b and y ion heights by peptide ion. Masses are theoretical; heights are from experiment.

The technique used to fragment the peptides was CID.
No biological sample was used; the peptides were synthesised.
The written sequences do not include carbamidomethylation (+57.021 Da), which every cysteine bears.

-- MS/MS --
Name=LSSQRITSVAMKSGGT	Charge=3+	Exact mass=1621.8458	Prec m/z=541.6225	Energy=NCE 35
#Ion m/z|rel_int|Ion
201.123|60|b2+
286.661|10|b5++
290.642|30|y6++
321.140|20|y4+
326.160|90|y7++
343.203|40|b6++
375.694|110|y8++
393.727|170|b7++
416.214|20|b4+
419.210|110|y9++
437.243|130|b8++
449.235|200|y5+
486.777|370|b9++
522.296|450|b10++
526.276|30|y11++
572.315|40|b5+
580.276|679|y6+
587.816|60|b11++
604.327|50|y12++
651.313|999|y7+
651.864|380|b12++
668.356|60|y13++
685.399|60|b6+
695.380|40|b13++
711.872|909|y14++
723.890|30|b14++
750.381|120|y8+
752.401|280|b15++
755.388|290|y15++
786.447|100|b7+
837.413|180|y9+
873.479|80|b8+
938.461|30|y10+
972.547|70|b9+
1043.584|20|b10+

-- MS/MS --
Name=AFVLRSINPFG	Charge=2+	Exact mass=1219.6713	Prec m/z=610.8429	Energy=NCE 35
#Ion m/z|rel_int|Ion
219.113|40|b2+
223.108|30|y2+
318.181|40|b3+
320.160|509|y3+
431.265|20|b4+
434.203|240|y4+
451.266|50|b8++
452.256|30|y8++
499.793|250|b9++
501.790|60|y9++
547.287|50|y5+
573.327|330|b10++
575.324|80|y10++
587.366|110|b5+
634.320|40|y6+
674.398|20|b6+
787.482|410|b7+
790.421|100|y7+
901.525|999|b8+
903.505|130|y8+
1002.573|70|y9+

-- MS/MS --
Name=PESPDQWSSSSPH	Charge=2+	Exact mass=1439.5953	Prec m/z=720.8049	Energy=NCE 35
#Ion m/z|rel_int|Ion
227.103|253|b2+
314.135|459|b3+
340.162|80|y3+
427.194|126|y4+
514.226|115|y5+
515.715|103|y9++
526.214|448|b5+
601.258|815|y6+
607.757|861|y11++
654.273|505|b6+
672.279|999|y12++
787.337|517|y7+
840.352|299|b7+
915.396|276|y8+
1127.475|861|y10+
1188.480|138|b11+
1214.507|448|y11+
1343.550|92|y12+

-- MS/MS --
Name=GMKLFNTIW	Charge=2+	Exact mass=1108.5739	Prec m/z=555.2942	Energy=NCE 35
#Ion m/z|rel_int|Ion
189.069|20|b2+
205.097|280|y1+
317.164|30|b3+
318.181|40|y2+
419.229|50|y3+
430.248|90|b4+
453.249|70|b8++
461.263|20|y7++
533.272|270|y4+
577.317|140|b5+
680.340|40|y5+
691.360|80|b6+
792.407|80|b7+
793.424|130|y6+
905.491|999|b8+
921.519|40|y7+

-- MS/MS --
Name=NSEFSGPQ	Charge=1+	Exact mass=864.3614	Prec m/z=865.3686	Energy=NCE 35
#Ion m/z|rel_int|Ion
244.129|160|y2+
301.151|340|y3+
331.125|60|b3+
388.183|769|y4+
478.193|130|b4+
535.251|999|y5+
565.225|350|b5+
622.247|589|b6+
664.294|310|y6+
719.299|599|b7+
751.326|240|y7+

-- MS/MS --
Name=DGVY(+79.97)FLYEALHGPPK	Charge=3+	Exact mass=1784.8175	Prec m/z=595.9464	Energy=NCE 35
#Ion m/z|rel_int|Ion
244.166|40|y2+
268.153|30|y5++
272.124|30|b3+
341.218|40|y3+
360.214|40|y7++
398.240|80|y4+
424.735|30|y8++
506.267|320|y9++
515.154|30|b4+
535.299|110|y5+
562.809|150|y10++
636.343|250|y11++
648.383|30|y6+
662.222|30|b5+
694.800|20|b11++
719.420|50|y7+
723.310|40|b12++
757.858|999|y12++
771.837|20|b13++
775.306|30|b6+
807.392|130|y13++
820.363|30|b14++
835.903|30|y14++
848.462|20|y8+
938.370|20|b7+
1067.412|10|b8+
1138.449|10|b9+